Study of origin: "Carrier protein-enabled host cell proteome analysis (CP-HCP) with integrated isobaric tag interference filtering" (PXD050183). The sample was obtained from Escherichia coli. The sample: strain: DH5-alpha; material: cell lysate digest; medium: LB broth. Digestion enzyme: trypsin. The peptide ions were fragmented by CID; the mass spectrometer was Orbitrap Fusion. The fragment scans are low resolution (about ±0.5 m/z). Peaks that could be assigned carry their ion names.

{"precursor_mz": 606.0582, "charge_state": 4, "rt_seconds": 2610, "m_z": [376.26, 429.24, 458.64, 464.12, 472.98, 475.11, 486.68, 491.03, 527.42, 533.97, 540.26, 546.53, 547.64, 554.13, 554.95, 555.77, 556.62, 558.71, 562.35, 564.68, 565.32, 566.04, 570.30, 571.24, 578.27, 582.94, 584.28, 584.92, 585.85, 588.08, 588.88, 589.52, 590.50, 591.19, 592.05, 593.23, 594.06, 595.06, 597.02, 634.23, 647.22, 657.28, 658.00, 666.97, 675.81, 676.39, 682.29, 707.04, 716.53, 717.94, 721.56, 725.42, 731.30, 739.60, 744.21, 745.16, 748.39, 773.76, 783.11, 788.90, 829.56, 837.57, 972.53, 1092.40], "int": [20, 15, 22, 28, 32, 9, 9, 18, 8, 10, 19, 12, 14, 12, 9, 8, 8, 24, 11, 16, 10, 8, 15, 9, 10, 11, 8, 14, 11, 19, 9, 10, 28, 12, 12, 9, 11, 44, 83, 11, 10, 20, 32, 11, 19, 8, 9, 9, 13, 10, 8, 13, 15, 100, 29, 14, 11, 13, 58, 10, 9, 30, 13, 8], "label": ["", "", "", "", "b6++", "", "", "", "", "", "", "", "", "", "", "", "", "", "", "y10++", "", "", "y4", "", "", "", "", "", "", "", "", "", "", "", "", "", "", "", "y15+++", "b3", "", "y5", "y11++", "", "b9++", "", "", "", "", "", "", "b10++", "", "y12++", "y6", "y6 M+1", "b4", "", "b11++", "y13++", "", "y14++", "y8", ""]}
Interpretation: K[TMT6plex]FENPVYWGVDLSSEHER
Confidence: probable
Modified residues: a TMT 6/10/11-plex tag on K1
Theoretical neutral mass: 2420.1964 Da
Precursor mass error: +3.0 ppm
Matched intensity: 45%
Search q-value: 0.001
From protein: Asparagine--tRNA ligase (asnS, P58694)
Protein positions: 326-343
Stretches of unproven order: K1-E3, E15-R18